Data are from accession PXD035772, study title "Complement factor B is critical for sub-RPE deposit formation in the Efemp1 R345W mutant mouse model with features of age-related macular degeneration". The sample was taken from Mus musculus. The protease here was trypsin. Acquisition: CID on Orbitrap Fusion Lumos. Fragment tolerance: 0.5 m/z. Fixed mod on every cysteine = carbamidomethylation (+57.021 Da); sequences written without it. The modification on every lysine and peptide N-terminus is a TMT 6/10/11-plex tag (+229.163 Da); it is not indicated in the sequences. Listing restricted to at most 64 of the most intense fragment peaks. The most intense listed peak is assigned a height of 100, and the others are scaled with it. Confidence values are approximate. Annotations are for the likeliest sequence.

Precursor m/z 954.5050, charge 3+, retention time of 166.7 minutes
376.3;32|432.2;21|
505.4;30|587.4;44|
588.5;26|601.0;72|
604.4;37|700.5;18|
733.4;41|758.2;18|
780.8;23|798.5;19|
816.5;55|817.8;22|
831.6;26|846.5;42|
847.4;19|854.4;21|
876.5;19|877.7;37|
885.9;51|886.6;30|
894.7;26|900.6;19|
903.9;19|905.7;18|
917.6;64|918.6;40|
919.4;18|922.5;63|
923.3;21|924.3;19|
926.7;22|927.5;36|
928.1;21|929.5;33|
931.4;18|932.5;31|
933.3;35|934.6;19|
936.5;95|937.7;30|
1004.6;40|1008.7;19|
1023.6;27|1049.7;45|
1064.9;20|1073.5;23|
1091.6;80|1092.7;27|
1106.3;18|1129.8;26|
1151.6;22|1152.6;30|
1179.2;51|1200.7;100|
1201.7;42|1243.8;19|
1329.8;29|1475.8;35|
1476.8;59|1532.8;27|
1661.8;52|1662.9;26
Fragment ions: 376.3 (y1), 505.4 (y2), 604.4 (y3), 733.4 (y4), 846.5 (y5), 1200.7 (y9), 601.0 (y9^2+), 1329.8 (y10), 885.9 (y14^2+), 929.5 (y15^2+), 1023.6 (y17^2+), 816.5 (b6), 1004.6 (b8), 1091.6 (b9), 1532.8 (b13), 1661.8 (b14), 831.6 (b14^2+), 1008.7 (b18^2+), 1129.8 (b20^2+), 1179.2 (b21^2+), 1243.8 (b22^2+), 700.5 (b5-NH3), 798.5 (b6-H2O), 758.2 (b13-H2O^2+), 900.6 (y6-NH3 or b7-NH3), 917.6 (y6 or b7), 1073.5 (y18^2+ or b9-H2O), 847.4 (y5 13C), 1092.7 (b9 13C), 1201.7 (y9 13C), 1662.9 (b14 13C)
Putative peptide: ISSLSVTSSPQSEEPGEALEVEK (prob. 99%)
Calculated monoisotopic mass: 2860.4959 Da | Precursor error: -1.0 ppm | Cleavages seen: 10 of 22 | From protein: Protein prune homolog 2 (Prune2, Q52KR3) | Position in protein: 1374-1396 | Neutral mass: 2860.493 Da